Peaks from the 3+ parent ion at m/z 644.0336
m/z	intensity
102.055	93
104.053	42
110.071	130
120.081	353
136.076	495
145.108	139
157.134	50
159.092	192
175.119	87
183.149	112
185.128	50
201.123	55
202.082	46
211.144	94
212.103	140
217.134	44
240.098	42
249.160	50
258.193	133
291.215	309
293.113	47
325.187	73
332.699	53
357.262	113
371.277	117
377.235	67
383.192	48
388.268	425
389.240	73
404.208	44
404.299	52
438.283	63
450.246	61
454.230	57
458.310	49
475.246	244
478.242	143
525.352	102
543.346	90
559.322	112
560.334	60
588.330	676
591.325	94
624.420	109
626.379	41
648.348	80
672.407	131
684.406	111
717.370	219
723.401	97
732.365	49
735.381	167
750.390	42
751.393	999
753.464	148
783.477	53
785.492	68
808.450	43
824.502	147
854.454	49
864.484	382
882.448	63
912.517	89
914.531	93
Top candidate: (itraq4)-IVPTEVEPLFSWPK(itraq4) (prob. 99%)
Theoretical neutral mass: 1929.0855 Da; Precursor mass error: -3.4 ppm; Explained intensity: 24%; Bonds covered: 8 of 13; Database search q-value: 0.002; Taxon: Mus musculus; Neutral mass: 1929.079 Da; Order taken from the database: P3-E5, P8-L9, F10-W12
Peak annotations: 102.055 = immonium E, 120.081 = immonium F, 145.108 = tag ion, 159.092 = immonium W, 258.193 = b1, 291.215 = y1, 357.262 = b2, 388.268 = y2, 684.406 = b5, 783.477 = b6, 808.450 = y5, 912.517 = b7

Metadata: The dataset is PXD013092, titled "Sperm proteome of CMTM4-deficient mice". Source organism: Mus musculus. Experimental condition: material: sperm; itraq mix: Cmtm4 knockout and wild type. Protein cleavage by trypsin. Source instrument: Q Exactive.